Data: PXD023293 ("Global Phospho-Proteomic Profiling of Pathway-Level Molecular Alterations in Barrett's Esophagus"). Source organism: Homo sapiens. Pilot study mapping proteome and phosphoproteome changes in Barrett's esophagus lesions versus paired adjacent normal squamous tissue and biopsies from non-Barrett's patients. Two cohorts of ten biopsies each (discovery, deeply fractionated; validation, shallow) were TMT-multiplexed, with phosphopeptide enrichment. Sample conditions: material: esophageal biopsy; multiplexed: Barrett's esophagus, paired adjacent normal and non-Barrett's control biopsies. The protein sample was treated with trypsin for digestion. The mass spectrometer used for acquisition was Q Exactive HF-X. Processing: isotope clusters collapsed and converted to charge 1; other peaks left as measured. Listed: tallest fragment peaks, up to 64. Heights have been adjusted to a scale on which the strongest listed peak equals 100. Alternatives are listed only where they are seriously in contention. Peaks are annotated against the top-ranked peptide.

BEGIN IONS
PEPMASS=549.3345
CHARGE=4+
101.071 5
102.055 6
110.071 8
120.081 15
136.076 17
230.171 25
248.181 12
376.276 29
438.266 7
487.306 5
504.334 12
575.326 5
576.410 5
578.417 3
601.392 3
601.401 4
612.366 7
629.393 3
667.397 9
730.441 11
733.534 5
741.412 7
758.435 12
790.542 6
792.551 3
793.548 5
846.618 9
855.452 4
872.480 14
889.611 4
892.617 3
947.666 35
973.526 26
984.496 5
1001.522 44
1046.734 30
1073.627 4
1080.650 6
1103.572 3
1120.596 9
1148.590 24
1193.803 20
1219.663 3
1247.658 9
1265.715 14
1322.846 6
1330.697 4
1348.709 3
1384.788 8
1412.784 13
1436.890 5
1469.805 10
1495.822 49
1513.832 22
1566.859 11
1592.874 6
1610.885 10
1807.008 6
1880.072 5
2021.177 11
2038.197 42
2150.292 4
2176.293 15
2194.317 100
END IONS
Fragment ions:
ion	m/z
y1 +K[TMT6plex]	376.276
y2 +K[TMT6plex]	733.534
y3 +L	846.618
y4 +T	947.666
y5 +V	1046.734
y6 +F	1193.803
y7 +E	1322.846
y8 +N	1436.890
b4	629.393
b5 +E	758.435
b6 +N	872.480
b7 +E	1001.522
b8 +F	1148.590
b9 +V	1247.658
b10 +T	1348.709
b4-NH3	612.366
b5-NH3	741.412
b6-NH3	855.452
b7-NH3	984.496
b10-H2O	1330.697
a4	601.401
a5	730.441
a7	973.526
a8	1120.596
a9	1219.663
precursor	2194.317
imm E	102.055
imm F	120.081
tag ion	230.171
Call: [TMT6plex]-RTAAENEFVTLK[TMT6plex]K[TMT6plex], very high
PTMs: a TMT 6/10/11-plex tag on the N-terminus, a TMT 6/10/11-plex tag on K12 and a TMT 6/10/11-plex tag on K13
Molecular formula: C90[13C]12H171N22[15N]3O27
Matched intensity: 58%
Backbone bonds with an ion: 9 of 12
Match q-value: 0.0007
Observed mass: 2193.309 Da
Residues whose order the peaks leave open: R1-A4